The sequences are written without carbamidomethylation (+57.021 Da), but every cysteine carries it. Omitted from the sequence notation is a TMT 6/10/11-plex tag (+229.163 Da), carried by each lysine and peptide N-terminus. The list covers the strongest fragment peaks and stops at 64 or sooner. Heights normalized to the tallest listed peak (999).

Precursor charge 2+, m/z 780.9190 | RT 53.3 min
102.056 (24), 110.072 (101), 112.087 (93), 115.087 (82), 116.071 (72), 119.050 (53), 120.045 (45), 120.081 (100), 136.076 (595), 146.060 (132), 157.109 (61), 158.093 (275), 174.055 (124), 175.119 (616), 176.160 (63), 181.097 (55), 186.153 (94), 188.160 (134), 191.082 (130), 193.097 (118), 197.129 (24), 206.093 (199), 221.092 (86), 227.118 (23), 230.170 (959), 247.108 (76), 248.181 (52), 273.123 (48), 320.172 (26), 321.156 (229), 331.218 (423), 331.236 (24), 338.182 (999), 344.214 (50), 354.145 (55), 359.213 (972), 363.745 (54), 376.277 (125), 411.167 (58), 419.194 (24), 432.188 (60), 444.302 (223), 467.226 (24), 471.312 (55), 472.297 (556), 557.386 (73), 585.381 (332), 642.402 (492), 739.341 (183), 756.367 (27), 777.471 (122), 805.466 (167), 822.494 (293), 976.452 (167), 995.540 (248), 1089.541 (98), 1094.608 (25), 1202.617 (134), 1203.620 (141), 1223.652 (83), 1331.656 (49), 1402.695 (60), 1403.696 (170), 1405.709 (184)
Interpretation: EILGYW[+3.9949]VEYR
Estimated confidence: 0.90
Other contenders: none
Mods: oxidation to kynurenine on W6
Chemical formula: C71[13C]4H110N15[15N]O20
Theoretical neutral mass: 1559.8187 Da
Cleavages seen: 9 of 9
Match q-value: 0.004
Protein: Titin (Ttn, A2ASS6)
Position in protein: 32250-32259
Organism: Mus musculus
Neutral mass: 1559.823 Da
Stretches of unproven order: none
Labelled peaks:
102.06 → immonium E
112.09 → immonium R-NH3
136.08 → immonium Y
157.11 → y(1)-H2O+
158.09 → y(1)-NH3+
175.12 → y(1)+
193.10 → int. GY-CO
221.09 → int. GY
230.17 → whole tag
320.17 → y(2)-H2O+
321.16 → y(2)-NH3+
331.22 → a(1)+
338.18 → y(2)+
354.15 → int. YW[+3.9949]
359.21 → b(1)+
411.17 → int. GYW[+3.9949]
419.19 → int. W[+3.9949]VE
444.30 → a(2)+
467.23 → y(3)+
472.30 → b(2)+
557.39 → a(3)+
585.38 → b(3)+
642.40 → b(4)+
739.34 → y(5)-NH3+
756.37 → y(5)+
777.47 → a(5)+
805.47 → b(5)+
976.45 → y(7)+
995.54 → b(6)+
1089.54 → y(8)+
1094.61 → b(7)+
1202.62 → y(9)+
1203.62 → y(9)+ iso1
1223.65 → b(8)+

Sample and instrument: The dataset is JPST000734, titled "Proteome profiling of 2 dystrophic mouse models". The sample material stems from Mus musculus. enzyme=trypsin. Run on Q Exactive, fragmented with HCD.